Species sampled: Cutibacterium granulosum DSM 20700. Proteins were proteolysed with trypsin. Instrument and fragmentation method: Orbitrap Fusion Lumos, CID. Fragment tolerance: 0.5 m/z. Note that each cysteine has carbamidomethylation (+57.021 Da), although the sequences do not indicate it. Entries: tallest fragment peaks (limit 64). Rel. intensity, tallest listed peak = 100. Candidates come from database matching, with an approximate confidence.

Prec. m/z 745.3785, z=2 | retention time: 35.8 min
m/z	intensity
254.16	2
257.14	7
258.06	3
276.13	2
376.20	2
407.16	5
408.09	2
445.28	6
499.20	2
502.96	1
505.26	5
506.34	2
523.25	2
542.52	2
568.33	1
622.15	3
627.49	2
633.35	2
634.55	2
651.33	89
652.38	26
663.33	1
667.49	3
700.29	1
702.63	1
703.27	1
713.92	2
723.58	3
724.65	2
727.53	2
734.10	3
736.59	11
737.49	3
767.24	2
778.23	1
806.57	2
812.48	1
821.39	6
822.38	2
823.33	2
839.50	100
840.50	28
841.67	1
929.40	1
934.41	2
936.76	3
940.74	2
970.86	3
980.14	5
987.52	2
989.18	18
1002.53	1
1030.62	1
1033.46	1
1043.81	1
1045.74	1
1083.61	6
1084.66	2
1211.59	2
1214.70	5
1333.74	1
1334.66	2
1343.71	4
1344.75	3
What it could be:
#1 RPSVQVGDPFMEK - almost certain, 99%
Precursor mass error: +2.0 ppm
Cleavages seen: 5 of 12
Order not fixed by the main ion series: R1-V6, G7-D8, P9-F10
Fragment assignments:
407.16,y3
408.09,y3 isotope
633.35,y5-18
651.33,y5
652.38,y5 isotope
667.49,b6
736.59,precursor-18^2+
821.39,b8-18
839.50,b8
840.50,b8 isotope
1083.61,b10
1084.66,b10 isotope
1214.70,b11
1343.71,b12
1344.75,b12 isotope